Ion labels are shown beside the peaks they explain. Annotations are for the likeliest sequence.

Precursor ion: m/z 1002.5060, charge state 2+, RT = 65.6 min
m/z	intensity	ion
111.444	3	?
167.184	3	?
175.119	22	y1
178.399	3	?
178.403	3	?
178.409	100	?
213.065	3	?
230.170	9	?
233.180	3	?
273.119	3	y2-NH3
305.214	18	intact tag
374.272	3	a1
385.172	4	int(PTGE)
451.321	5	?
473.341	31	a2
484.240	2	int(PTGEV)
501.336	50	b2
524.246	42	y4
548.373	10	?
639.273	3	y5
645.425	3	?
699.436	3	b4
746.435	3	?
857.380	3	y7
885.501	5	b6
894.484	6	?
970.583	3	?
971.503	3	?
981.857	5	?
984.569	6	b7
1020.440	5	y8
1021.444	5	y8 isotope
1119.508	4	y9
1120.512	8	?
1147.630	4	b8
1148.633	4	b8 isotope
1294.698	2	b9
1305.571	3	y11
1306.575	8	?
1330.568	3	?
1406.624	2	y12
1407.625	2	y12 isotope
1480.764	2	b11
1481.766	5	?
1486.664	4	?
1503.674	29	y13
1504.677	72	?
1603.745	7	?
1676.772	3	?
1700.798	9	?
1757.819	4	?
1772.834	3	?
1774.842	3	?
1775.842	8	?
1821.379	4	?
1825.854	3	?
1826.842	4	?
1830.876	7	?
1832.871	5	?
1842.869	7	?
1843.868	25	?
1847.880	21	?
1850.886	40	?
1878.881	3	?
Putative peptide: (+304.21)-PVPTGEVYFADSFDR
Est. probability: 0.99
Close rivals: none in contention
Mods: a TMTpro tag on the N-terminus | Calculated mass: 2002.9961 Da | Precursor mass error: +0.7 ppm | Intensity explained: 38% | Bond coverage: 10 of 14 | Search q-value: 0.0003 | Protein match: Calnexin (CANX, P27824) | Protein positions: 63-77 | Species: Homo sapiens | Observed mass: 2002.997 Da | Specificity: one end was not made by the enzyme

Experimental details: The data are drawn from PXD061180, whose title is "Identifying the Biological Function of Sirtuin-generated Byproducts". Species sampled: Homo sapiens. Conditions of this sample: strain: HCT116; material: cell lysate; extract: soluble fraction after 48-58 °C heat gradient; multiplexed treatments: water control, O-acetyl-ADP-ribose, ADP-ribose, nicotinamide, NAD, AMP (1 mM each). Digest: trypsin. Setup: Orbitrap Fusion Lumos, HCD.